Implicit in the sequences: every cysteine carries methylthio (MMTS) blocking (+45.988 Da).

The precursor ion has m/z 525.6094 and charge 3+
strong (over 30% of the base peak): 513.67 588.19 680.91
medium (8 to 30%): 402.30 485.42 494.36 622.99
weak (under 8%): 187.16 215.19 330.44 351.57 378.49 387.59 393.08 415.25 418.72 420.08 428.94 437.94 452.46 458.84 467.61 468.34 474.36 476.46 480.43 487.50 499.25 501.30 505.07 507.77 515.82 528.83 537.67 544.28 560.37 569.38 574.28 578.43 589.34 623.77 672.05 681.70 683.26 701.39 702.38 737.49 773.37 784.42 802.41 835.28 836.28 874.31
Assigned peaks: 402.30 [y_4] | 437.94 [b_9++] | 485.42 [b_10-H2O++] | 494.36 [b_10++] | 501.30 [y_5] | 588.19 [y_6] | 589.34 [y_6 isotope] | 701.39 [y_7] | 702.38 [y_7 isotope] | 773.37 [b_8] | 874.31 [b_9]
Leading candidate: GGGDKQETTLSVPASK (90%)
Elemental formula: C65H111N19O26; Mass error: +7.4 ppm; Bonds covered: 5 of 15; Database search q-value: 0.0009; Observed mass: 1573.806 Da; Order not shown by the fragments: G1-T8, P13-K16

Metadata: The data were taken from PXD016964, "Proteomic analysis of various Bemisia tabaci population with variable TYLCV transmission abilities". The sample was prepared from Bemisia tabaci. Sample details: material: whole adult insects; medium: cotton seedlings. Proteins were digested with trypsin. Data were collected on LTQ Orbitrap Velos. Fragment m/z values are accurate only to about 0.5.